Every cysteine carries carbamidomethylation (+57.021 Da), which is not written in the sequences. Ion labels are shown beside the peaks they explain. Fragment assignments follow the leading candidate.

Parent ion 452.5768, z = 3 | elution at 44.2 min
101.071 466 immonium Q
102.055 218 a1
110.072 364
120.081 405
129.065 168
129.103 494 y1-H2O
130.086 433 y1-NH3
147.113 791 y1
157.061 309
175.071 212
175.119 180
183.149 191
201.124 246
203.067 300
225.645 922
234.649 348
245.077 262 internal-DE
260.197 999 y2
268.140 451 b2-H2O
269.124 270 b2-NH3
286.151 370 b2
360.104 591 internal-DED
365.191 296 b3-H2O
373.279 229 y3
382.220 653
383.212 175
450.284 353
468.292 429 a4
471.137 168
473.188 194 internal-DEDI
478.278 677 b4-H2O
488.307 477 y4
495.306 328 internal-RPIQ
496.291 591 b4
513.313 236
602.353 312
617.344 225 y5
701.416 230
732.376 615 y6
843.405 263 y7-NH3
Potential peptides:
1. ERPIQDEDILK [0.99]
Elemental formula: C58H98N16O21 | Calculated mass: 1354.7092 Da | Precursor error: -0.5 ppm | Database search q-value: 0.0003 | Protein match: Fat-body protein 1 (Fbp1, Q04691) | Protein's organism: Drosophila melanogaster | Peptide ends: one end was not made by the enzyme

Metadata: Sample species: Drosophila melanogaster. Enzyme used for proteolysis: trypsin. How were the spectra acquired? On Q Exactive HF, using HCD.